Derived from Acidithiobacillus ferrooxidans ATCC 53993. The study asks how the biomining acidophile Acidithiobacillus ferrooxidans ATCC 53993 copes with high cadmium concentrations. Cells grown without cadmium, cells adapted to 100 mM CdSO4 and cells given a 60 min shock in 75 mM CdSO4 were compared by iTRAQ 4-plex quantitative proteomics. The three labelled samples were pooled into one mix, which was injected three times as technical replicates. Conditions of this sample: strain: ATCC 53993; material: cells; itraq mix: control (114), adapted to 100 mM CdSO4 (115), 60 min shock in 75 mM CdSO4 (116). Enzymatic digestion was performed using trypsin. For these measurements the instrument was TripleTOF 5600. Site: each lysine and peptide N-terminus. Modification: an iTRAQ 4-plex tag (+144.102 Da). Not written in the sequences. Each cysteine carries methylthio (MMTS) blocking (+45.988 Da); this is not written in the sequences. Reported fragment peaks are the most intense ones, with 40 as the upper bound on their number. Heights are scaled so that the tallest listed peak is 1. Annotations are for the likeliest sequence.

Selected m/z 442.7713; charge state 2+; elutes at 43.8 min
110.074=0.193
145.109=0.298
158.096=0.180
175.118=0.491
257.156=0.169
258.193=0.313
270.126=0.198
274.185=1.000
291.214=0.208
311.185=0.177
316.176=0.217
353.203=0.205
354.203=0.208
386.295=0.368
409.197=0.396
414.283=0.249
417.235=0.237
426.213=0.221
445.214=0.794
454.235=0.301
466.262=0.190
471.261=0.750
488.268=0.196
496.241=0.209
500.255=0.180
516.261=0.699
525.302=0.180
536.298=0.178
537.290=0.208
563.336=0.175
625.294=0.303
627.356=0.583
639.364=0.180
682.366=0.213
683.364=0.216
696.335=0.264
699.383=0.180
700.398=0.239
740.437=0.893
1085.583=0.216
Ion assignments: 175.118 is y1 +R, 471.261 is y5, 627.356 is y7 +GV, 258.193 is b1 +L, 414.283 is b3 +GV, 454.235 is y5-NH3, 145.109 is whole tag
Candidate: LGVPAAGR, 90%
Mods: only the fixed ones
Precursor mass error: -9.1 ppm
Cleavages seen: 3 of 7
Taxon: Acidithiobacillus ferrooxidans
Precursor neutral mass: 883.528 Da
Residues the ladder does not order: G2-V3, P4-G7